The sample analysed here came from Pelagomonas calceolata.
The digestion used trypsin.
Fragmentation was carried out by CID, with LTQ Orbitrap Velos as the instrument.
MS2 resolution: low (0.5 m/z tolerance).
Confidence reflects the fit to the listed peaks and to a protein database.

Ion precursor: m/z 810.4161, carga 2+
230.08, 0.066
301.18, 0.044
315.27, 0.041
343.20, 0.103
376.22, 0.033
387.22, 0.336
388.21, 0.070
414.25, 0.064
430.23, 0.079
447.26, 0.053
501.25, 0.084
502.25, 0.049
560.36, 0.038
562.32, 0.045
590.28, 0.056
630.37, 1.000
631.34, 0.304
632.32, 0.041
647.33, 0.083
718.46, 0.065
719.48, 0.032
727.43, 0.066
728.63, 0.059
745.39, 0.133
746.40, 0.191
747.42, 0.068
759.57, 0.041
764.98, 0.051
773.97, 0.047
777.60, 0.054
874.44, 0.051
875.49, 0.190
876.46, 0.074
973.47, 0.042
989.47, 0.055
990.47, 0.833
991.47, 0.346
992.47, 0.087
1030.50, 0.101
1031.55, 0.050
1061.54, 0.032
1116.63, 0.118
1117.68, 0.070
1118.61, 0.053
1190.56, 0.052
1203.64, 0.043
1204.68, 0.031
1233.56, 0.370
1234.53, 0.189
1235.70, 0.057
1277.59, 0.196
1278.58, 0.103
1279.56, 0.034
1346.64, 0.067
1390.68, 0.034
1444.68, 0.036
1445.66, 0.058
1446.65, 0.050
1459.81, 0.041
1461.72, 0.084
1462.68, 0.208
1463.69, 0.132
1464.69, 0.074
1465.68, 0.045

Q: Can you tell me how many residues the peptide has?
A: 13 amino acid residues.

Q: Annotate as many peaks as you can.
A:
y6: 630.37
b7: 990.47
b10: 1233.56
b7 isotope: 991.47
y3: 387.22
y6 isotope: 631.34
y12: 1277.59
b5: 746.40
b6: 875.49
b10 isotope: 1234.53
y7: 745.39
y12 isotope: 1278.58
b1: 343.20
y10: 1030.50
b4: 647.33
b2: 430.23
b6 isotope: 876.46
y3 isotope: 388.21
b5 isotope: 747.42
b11: 1346.64
y7-H2O: 727.43
a5: 718.46
b12: 1445.66
b3: 590.28
y11: 1190.56
y8: 874.44
y10 isotope: 1031.55
b12 isotope: 1446.65
y4: 502.25
a3: 562.32
y9: 973.47
a1: 315.27
b8: 1061.54

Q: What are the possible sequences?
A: (+229.16)-LSC(+57.02)GVEDAGDLVR, probability 0.99

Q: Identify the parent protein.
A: plant cystathionine gamma-synthase (PCAL00307_LOCUS2964, A0A7S4E341), residues 431 to 443 (other genes whose proteins hold it: 2).

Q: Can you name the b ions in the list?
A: b1, b2, b3, b4, b5, b6, b7, b8, b10, b11 and b12.

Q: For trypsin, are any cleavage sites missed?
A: No site was missed.

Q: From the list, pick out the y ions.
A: y3, y4, y6, y7, y8, y9, y10, y11 and y12.